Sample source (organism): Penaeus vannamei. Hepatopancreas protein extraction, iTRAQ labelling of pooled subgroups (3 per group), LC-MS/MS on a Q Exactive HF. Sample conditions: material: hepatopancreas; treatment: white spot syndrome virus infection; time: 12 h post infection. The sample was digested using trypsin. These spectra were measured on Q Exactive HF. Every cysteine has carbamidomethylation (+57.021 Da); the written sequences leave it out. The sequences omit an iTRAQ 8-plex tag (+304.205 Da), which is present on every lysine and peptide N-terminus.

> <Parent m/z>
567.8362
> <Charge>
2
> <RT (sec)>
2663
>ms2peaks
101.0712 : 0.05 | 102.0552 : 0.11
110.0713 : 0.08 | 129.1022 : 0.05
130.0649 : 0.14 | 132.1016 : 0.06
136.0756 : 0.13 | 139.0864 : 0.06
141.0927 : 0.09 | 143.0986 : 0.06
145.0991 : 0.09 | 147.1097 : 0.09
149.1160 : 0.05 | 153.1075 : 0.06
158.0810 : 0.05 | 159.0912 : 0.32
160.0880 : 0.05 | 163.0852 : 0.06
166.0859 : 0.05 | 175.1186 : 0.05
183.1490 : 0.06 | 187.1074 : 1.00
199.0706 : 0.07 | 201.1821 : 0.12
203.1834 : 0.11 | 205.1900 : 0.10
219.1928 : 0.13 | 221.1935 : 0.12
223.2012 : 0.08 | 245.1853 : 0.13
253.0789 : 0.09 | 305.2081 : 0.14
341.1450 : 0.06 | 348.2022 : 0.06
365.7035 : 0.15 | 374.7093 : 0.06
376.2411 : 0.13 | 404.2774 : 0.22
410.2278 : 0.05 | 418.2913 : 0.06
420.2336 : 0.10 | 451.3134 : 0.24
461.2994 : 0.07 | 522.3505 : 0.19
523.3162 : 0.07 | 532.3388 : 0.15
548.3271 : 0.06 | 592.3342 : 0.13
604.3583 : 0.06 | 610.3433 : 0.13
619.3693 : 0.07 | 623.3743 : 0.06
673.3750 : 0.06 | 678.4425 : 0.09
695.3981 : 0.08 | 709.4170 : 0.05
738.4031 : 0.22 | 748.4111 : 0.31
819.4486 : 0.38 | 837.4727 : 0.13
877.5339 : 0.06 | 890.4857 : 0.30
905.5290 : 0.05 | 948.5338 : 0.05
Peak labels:
mz,ion
819.4486,b6
748.4111,b5
890.4857,b7
404.2774,b1
532.3388,b3
245.1853,y2
102.0552,imm E
461.2994,b2
619.3693,b4
132.1016,y1
Peptide candidates: {"VGASEAALL": "99%"}
Molecular formula: C43[13C]7H87N12[15N]O16; Mass error: -1.8 ppm; Cleavages seen: 8 of 8; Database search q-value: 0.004; Protein match: 60S acidic ribosomal protein P0 (C7M84_022653, A0A3R7T0I1); Position in protein: 167-175; Taxon: Penaeus vannamei; Precursor neutral mass: 1133.658 Da; Order not fixed by the main ion series: none